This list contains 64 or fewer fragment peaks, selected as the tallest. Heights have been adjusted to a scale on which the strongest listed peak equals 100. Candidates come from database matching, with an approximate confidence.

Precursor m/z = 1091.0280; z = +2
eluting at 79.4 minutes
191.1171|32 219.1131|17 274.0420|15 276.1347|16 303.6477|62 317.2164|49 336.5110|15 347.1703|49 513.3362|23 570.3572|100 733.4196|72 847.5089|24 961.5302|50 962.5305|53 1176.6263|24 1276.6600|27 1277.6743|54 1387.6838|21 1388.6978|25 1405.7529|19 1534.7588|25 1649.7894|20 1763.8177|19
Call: AFQANDEQ(+0.98)TDVDIYGPVGIK (prob. 0.55) or AFQANDEQTDVDIYGPVGIK at M+1 (prob. 0.20)
Either deamidation, or the instrument picked a heavier isotope.
Peak annotations under the best match: 570.3572 (y6); 733.4196 (y7); 962.5305 (y9 isotope); 961.5302 (y9); 317.2164 (y3); 347.1703 (b3); 191.1171 (a2); 1276.6600 (y12); 1534.7588 (y14); 1388.6978 (y13-NH3); 513.3362 (y5); 1387.6838 (y13-H2O); 1649.7894 (y15); 1763.8177 (y16); 219.1131 (b2); 276.1347 (FQ internal)

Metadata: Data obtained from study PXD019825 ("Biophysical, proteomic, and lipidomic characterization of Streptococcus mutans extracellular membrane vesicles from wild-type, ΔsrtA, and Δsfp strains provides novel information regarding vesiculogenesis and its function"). The sample derives from Streptococcus mutans serotype C. Conditions of this sample: material: cytoplasmic membrane; medium: Terleckyj defined medium; genotype: srtA deletion. The proteins had been digested by trypsin. Acquisition was done on Q Exactive HF.